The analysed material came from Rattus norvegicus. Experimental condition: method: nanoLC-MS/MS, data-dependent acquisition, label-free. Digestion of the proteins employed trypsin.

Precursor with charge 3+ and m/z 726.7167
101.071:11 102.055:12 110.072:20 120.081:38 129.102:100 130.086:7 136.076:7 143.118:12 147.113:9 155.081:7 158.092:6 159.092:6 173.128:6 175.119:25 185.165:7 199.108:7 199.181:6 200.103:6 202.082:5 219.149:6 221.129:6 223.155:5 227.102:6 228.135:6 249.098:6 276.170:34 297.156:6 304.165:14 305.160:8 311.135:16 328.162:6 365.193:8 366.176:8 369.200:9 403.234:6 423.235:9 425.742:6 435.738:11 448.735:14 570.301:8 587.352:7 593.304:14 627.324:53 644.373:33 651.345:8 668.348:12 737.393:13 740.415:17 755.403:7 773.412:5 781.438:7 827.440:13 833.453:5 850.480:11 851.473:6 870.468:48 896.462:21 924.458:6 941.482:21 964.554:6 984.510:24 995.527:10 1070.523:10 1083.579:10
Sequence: [Carbamidomethyl]-VFVQHIDVLENSLGFTFR, 70%
Precursor neutral mass: 2177.128 Da
Fragment ions: a1 = 129.102, y5 = 627.324, imm F = 120.081, a2 = 276.170, y1 = 175.119, y8 = 941.482, b7 = 896.462, imm H = 110.072, y6 = 740.415, b7 2+ = 448.735, b2 = 304.165, y7 = 827.440, imm E = 102.055, b5 = 668.348, imm Q = 101.071, y9 = 1070.523, b8 = 995.527, y3 = 423.235, VQH internal = 365.193, y4 = 570.301, y2-NH3 = 305.160, HID internal = 366.176, b6 = 781.438, b3 = 403.234, y1-NH3 = 158.092, VQ internal = 228.135, y8-NH3 = 924.458, NS internal = 202.082